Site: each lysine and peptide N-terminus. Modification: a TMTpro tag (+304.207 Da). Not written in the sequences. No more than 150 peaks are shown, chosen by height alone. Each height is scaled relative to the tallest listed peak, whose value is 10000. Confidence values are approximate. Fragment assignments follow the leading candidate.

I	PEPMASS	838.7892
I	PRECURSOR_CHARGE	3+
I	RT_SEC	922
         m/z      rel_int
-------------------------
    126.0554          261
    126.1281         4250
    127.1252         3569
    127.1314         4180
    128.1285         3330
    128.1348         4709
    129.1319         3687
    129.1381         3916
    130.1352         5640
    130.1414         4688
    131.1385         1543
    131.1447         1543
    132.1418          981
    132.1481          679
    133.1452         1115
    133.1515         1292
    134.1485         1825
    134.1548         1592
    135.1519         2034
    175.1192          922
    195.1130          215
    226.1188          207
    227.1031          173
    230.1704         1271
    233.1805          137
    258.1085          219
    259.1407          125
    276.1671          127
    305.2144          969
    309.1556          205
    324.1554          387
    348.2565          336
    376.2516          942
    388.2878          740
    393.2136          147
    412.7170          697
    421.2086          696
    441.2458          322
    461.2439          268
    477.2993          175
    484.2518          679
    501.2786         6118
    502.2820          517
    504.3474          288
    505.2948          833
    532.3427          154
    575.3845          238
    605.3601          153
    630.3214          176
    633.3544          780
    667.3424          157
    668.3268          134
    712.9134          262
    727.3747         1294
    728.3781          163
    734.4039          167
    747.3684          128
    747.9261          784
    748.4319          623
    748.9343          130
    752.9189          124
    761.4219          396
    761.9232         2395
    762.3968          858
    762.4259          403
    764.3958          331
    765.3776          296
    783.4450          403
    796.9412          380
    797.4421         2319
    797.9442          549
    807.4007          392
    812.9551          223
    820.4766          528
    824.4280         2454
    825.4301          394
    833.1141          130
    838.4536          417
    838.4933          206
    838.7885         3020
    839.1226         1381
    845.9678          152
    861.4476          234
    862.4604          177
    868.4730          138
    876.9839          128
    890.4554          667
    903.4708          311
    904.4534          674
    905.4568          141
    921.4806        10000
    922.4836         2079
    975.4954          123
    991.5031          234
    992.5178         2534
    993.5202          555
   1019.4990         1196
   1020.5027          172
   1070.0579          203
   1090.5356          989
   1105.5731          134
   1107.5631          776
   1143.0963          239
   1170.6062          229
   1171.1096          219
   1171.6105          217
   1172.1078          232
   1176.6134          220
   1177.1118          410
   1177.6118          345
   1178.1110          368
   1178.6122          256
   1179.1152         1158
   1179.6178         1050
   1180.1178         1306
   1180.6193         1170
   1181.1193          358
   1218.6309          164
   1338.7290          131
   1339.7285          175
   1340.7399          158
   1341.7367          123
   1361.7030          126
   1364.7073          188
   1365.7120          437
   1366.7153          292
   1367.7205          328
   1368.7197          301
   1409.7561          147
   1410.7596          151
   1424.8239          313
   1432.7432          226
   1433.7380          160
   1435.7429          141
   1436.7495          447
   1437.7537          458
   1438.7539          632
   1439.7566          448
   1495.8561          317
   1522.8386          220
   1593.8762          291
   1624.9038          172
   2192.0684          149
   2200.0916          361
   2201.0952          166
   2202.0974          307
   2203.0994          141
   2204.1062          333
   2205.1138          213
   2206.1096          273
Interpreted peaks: reporter ion (126.13) | reporter ion (127.13) | reporter ion (127.13) | reporter ion (128.13) | reporter ion (128.13) | reporter ion (129.13) | reporter ion (129.14) | reporter ion (130.14) | reporter ion (130.14) | reporter ion (131.14) | reporter ion (131.14) | reporter ion (132.14) | reporter ion (132.15) | reporter ion (133.15) | reporter ion (133.15) | reporter ion (134.15) | reporter ion (134.15) | reporter ion (135.15) | y1 (175.12) | internal PP (195.11) | internal PGA (226.12) | internal PE (227.10) | internal EQ (258.11) | y2-NH3 (259.14) | y2 (276.17) | intact tag (305.21) | internal PPE (324.16) | a1 (348.26) | b1 (376.25) | y8++ (412.72) | internal PPPE (421.21) | y9++ (461.24) | a2 (477.30) | y5-NH3 (484.25) | y5 (501.28) | y5 isotope (502.28) | internal AK (504.35) | b2 (505.29) | internal AKA (575.38) | a3 (605.36) | y6 (630.32) | b3 (633.35) | y11++ (712.91) | y7 (727.37) | y7 isotope (728.38) | a4 (734.40) | b8-H2O++ (752.92) | b8++ (761.92) | b4 (762.40) | b8++ isotope (762.43) | b9++ (797.44) | b9++ isotope (797.94) | y8-NH3 (807.40) | y13++ (812.96) | y8 (824.43) | y8 isotope (825.43) | precursor+++ (838.79) | precursor+++ isotope (839.12) | b10++ (845.97) | a5 (862.46) | y14-NH3++ (868.47) | y14++ (876.98) | b5 (890.46) | y9-H2O (903.47) | y9-NH3 (904.45) | y9-NH3 isotope (905.46) | y9 (921.48) | y9 isotope (922.48) | y10-NH3 (975.50) | a6 (991.50) | y10 (992.52) | y10 isotope (993.52) | b6 (1019.50) | b6 isotope (1020.50) | y17++ (1070.06) | b7 (1090.54) | y11 (1424.82) | y12 (1495.86) | b8 (1522.84) | b9 (1593.88) | y13 (1624.90)
Candidate: AEQEQEAKAPPPEPGATR - 0.99
Elemental formula: C96[13C]14H178N26[15N]4O36
Share of listed intensity explained: 81%
Bond coverage: 15 of 17
Taxon: Mus musculus
Measured neutral mass: 2513.346 Da

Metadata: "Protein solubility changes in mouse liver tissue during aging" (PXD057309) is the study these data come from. The sample was taken from Mus musculus. Sample details: run type: fraction series; material: liver; fraction: 15. The proteins were cleaved with trypsin. Recorded with HCD fragmentation (instrument: Orbitrap Exploris 480).